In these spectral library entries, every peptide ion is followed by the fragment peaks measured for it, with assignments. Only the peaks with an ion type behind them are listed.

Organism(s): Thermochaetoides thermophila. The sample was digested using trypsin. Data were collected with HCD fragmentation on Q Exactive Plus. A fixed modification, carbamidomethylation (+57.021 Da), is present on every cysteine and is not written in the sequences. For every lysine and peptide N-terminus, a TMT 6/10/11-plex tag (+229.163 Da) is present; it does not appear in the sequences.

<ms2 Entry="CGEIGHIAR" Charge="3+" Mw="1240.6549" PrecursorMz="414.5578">
<mz_array>102.055 110.071 112.087 158.092 167.092 175.119 185.128 187.071 195.087 223.155 229.129 230.170 246.156 248.653 251.150 277.163 308.171 333.705 342.213 359.239 362.205 379.208 390.200 419.228 442.217 447.221 479.272 496.298 536.292 548.269 553.320 576.264 661.353 666.404 689.348 718.375 728.361 746.370 852.468</mz_array>
<intensity_array>4 44 2 4 8 25 2 2 18 7 7 10 23 23 4 10 11 1 4 50 4 3 15 3 2 36 2 19 3 38 49 100 7 8 14 1 2 31 5</intensity_array>
<ann>"imm. E" "imm. H" "imm. R-NH3" "y1-NH3" "int. GH-CO" "y1" "int. IA" "int. GE" "int. GH" "int. HI-CO" "y2-NH3" "cleaved tag" "y2" "y4^2" "int. HI" "y5^2" "int. IGH" "y6^2" "y3-NH3" "y3" "a1" "int. GHIA" "b1" "a2" "b6^2" "b2" "y4-NH3" "y4" "y5-NH3" "a3" "y5" "b3" "a4" "y6" "b4" "a5" "b5-H2O" "b5" "y8"</ann>
</ms2>
Confidence in the match: almost certain, 99%

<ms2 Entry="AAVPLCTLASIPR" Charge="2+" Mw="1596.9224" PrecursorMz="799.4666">
<mz_array>175.118 230.170 255.144 272.171 273.211 301.206 344.248 372.243 443.316 471.311 543.325 656.341 681.448 757.453 790.460 790.965 841.481 917.486 924.513 942.526 1030.569 1110.599 1126.645 1127.621 1213.676 1226.688 1297.727 1326.754</mz_array>
<intensity_array>7 20 10 9 8 19 7 48 13 54 3 2 5 3 3 4 3 5 2 5 6 2 3 100 8 14 21 3</intensity_array>
<ann>"y1" "cleaved tag" "y2-NH3" "y2" "a1" "b1" "a2" "b2" "a3" "b3" "y5" "int. PLCTLA" "b5" "y7" "p-H2O^2" "p-H2O^2 13C" "b6" "y8" "b7-H2O" "b7" "y9" "y10-NH3" "b9" "y10" "b10" "y11" "y12" "b11"</ann>
</ms2>
Confidence in the match: almost certain, 99%

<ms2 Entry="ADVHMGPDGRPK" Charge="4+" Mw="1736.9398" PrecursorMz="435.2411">
<mz_array>104.053 110.071 155.081 209.139 213.087 214.130 230.170 237.134 237.167 269.107 270.108 301.207 326.684 343.728 368.174 376.275 392.205 401.242 408.555 416.233 420.715 441.255 441.578 449.768 469.767 473.328 478.279 487.307 515.302 526.754 543.799 612.330 624.366 652.361 669.425</mz_array>
<intensity_array>4 77 2 3 3 3 12 8 6 4 4 5 24 64 2 6 2 4 10 100 5 2 2 12 5 36 69 11 79 5 75 4 4 12 2</intensity_array>
<ann>"imm. M" "imm. H" "int. GP" "int. VH-CO" "int. PD" "int. GR" "cleaved tag" "int. VH" "y2^2" "int. HM" "int. GPD" "b1" "b4^2" "y4^2" "int. VHM" "y1" "b5^2" "y5^2" "y9^3" "b2" "b6^2" "y6-NH3^2" "y10^3" "y6^2" "y7-NH3^2" "y2" "y7^2" "a3" "b3" "b8^2" "y8^2" "y9^2" "a4" "b4" "y4-NH3"</ann>
</ms2>
Confidence in the match: almost certain, 99%

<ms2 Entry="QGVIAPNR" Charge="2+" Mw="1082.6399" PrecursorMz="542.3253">
<mz_array>112.086 158.092 175.119 230.169 330.233 358.227 369.187 386.212 415.249 440.223 457.250 514.317 533.319 533.815 570.334 627.401 698.438 726.424 909.537</mz_array>
<intensity_array>12 10 88 100 23 24 42 14 10 11 16 59 14 43 16 64 94 49 20</intensity_array>
<ann>"imm. R-NH3" "y1-NH3" "y1" "cleaved tag" "a1" "b1" "y3-NH3" "y3" "b2" "y4-NH3" "y4" "b3" "p-H2O^2" "p-NH3^2" "y5" "b4" "b5" "y7" "b7"</ann>
</ms2>
Confidence in the match: almost certain, 99%